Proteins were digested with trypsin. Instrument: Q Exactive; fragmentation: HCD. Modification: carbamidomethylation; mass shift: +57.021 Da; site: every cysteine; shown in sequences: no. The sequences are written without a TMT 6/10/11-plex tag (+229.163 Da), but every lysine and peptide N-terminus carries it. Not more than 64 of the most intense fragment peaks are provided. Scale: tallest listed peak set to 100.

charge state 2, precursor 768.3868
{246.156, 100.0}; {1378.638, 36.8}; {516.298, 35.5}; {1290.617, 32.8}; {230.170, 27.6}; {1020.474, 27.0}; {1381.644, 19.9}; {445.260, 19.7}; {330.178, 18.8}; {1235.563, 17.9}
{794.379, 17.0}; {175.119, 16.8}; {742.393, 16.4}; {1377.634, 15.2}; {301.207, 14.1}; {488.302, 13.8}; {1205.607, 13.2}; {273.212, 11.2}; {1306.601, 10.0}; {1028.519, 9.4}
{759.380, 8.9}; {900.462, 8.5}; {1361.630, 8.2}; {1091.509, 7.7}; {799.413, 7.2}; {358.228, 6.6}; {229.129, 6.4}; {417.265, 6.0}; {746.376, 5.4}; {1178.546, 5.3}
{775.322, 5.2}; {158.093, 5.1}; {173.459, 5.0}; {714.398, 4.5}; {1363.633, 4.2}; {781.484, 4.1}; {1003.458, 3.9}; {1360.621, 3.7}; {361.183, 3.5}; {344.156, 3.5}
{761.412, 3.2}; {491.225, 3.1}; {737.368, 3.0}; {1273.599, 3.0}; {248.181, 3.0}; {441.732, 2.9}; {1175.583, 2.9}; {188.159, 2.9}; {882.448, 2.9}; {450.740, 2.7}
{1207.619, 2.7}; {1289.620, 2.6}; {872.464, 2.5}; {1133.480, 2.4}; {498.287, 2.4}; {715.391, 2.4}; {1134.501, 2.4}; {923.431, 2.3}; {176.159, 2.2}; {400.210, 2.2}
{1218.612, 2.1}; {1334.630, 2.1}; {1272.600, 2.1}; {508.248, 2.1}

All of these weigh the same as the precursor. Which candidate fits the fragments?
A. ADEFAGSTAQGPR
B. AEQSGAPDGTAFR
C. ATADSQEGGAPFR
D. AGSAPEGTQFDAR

D, sequence AGSAPEGTQFDAR. A count of matched b and y ions gives 4 for A, 4 for B, 5 for C and 19 for D.

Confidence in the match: high
Identified fragments: y2 at 246.156, b4 at 516.298, b11 at 1290.617, intact tag at 230.170, y9 at 1020.474, b3 at 445.260, y12 at 1235.563, y7 at 794.379, y1 at 175.119, b6 at 742.393, b1 at 301.207, a4 at 488.302, a1 at 273.212, b9 at 1028.519, precursor-H2O++ at 759.380, b8 at 900.462, y10 at 1091.509, b7 at 799.413, b2 at 358.228, y2-NH3 at 229.129, a3 at 417.265, y11 at 1178.546, y1-NH3 at 158.093, a6 at 714.398, y3 at 361.183, y3-NH3 at 344.156, y4-NH3 at 491.225, b11-NH3 at 1273.599, b10 at 1175.583, b8-H2O at 882.448, a8 at 872.464, b4-H2O at 498.287, b11-H2O at 1272.600, y4 at 508.248